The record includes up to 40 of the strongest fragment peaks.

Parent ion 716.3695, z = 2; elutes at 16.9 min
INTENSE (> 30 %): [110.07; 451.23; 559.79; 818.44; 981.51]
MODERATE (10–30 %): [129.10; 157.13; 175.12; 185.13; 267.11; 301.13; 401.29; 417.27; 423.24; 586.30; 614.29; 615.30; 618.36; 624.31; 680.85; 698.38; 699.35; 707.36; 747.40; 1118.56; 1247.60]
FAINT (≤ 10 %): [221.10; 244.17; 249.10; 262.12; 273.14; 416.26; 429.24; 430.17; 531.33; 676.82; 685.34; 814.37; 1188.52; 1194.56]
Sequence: ALEHYAESSGIVR
Estimated confidence: confident, 99%
Mods: none; Mass error: +6.3 ppm; Explained intensity: 87%; Bonds covered: 9 of 12; From protein: Energy conserving hydrogenase A large subunit (ehaO, Q6LX90); Organism: Methanococcus maripaludis; Precursor neutral mass: 1430.724 Da; Order not shown by the fragments: S9-V12
Annotation: immonium H (110.07), a2 (157.13), y1 (175.12), b2 (185.13), internal-EH-H2O (249.10), internal-EH (267.11), internal-HY-CO (273.14), internal-HY (301.13), a4 (423.24), internal-EHY (430.17), b4 (451.23), y5 (531.33), y10++ (559.79), a5 (586.30), b5 (614.29), y11-H2O++ (615.30), y6 (618.36), y11++ (624.31), y12++ (680.85), b6 (685.34), prec-H2O++ (707.36), y7 (747.40), b7 (814.37), y8 (818.44), y9 (981.51), y10 (1118.56), y11 (1247.60)

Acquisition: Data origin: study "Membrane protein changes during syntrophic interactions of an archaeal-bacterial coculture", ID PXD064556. Organisms in this study: Nitratidesulfovibrio vulgaris str. Hildenborough and Methanococcus maripaludis S2. Experimental condition: material: whole cells; medium: CCMA medium, anaerobic, 37 °C; time: stationary phase. For digestion, trypsin was used. The instrument in this experiment was Orbitrap Exploris 480; ions were fragmented by HCD.